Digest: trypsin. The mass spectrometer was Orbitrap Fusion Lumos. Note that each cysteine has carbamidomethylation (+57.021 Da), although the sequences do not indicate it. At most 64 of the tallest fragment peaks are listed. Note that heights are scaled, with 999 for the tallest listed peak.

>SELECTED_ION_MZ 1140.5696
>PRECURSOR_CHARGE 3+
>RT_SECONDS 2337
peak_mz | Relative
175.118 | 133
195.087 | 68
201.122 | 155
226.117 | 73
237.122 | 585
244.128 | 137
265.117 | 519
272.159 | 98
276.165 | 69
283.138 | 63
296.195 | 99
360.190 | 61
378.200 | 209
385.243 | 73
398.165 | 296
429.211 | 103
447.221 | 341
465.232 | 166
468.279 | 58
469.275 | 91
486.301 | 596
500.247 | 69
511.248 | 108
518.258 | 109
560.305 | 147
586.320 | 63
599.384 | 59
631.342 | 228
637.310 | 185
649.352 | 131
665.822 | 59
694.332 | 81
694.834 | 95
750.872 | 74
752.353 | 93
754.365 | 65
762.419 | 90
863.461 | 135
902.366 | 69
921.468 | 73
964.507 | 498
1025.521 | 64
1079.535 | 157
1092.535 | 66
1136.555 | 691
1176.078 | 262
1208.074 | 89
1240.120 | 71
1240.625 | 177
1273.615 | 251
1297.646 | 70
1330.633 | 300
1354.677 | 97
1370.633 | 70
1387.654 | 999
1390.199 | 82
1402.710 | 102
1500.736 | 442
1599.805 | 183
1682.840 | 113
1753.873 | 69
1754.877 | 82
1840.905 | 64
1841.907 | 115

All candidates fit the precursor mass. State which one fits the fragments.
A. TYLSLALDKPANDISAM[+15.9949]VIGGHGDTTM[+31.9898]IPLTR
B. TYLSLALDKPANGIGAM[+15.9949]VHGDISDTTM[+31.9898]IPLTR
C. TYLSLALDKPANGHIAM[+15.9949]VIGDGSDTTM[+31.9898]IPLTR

Answer A: TYLSLALDKPANDISAM[+15.9949]VIGGHGDTTM[+31.9898]IPLTR. The b and y ion matches total 24 for A, 13 for B and 13 for C.

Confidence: 90%
Marked peaks: 1387.654 = y13, 1136.555 = y10, 486.301 = y4, 237.122 = a2, 265.117 = b2, 964.507 = y8, 1500.736 = y14, 447.221 = b4-H2O, 1330.633 = y12, 398.165 = PAND internal, 1176.078 = y23-CH4SO++, 1273.615 = y11, 631.342 = b6-H2O, 378.200 = b3, 637.310 = y11++, 1599.805 = y15, 465.232 = b4, 1079.535 = y9, 201.122 = LS internal, 560.305 = b5-H2O, 244.128 = DK internal, 863.461 = y7, 175.118 = y1, 649.352 = b6, 1841.907 = y18-CH4SO isotope, 1682.840 = y16-CH4SO, 511.248 = PANDI internal, 1402.710 = b13, 272.159 = SLA internal, 694.834 = y13++ isotope, 469.275 = y4-NH3, 762.419 = y6, 1208.074 = y23++, 1754.877 = y17-CH4SO isotope, 694.332 = y13++, 750.872 = y14++, 385.243 = LSLA internal, 1370.633 = y13-NH3, 276.165 = y2, 1753.873 = y17-CH4SO, 195.087 = GH internal, 1840.905 = y18-CH4SO, 283.138 = PAN internal, 360.190 = b3-H2O, 599.384 = y5, 665.822 = y12++